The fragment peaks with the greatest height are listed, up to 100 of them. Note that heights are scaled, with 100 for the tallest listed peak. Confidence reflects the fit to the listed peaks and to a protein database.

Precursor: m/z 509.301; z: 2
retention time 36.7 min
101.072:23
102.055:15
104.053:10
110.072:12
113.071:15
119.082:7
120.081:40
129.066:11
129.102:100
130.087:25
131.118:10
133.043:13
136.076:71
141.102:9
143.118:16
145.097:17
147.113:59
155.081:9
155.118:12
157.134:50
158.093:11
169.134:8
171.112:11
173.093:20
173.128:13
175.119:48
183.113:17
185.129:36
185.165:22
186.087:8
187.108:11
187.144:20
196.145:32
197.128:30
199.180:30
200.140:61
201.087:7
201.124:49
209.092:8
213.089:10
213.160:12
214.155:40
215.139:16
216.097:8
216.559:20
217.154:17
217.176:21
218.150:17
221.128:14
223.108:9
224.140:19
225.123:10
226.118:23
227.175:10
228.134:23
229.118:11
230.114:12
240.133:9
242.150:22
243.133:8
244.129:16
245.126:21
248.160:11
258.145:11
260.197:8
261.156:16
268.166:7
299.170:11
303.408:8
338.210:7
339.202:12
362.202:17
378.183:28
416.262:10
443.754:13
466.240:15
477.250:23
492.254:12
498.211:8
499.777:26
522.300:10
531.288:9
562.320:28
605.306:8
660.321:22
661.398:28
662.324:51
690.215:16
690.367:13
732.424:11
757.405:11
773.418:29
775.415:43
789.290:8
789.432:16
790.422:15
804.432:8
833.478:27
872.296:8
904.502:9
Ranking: {"LATAVSLTNK": "99%"}
Monoisotopic mass: 1016.5866 Da
Precursor neutral mass: 1016.587 Da
Order taken from the database: S6-L7
Fragment matches:
129.102  y1-H2O
147.113  y1
157.134  a2
185.129  b2
562.320  y5
661.398  y6
833.478  y8
130.087  y1-NH3
362.202  y3
261.156  y2
244.129  y2-NH3
443.754  y9-H2O^2+
339.202  b4-H2O
732.424  y7
904.502  y9
268.166  b3-H2O

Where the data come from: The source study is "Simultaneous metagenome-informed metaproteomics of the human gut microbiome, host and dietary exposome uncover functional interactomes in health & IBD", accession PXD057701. The study's record names Homo sapiens and Mus musculus. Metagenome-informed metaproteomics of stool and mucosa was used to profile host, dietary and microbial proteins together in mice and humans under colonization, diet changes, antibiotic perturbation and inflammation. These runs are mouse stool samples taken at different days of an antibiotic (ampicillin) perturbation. Protease for the digest: trypsin. MS/MS fragmentation: HCD.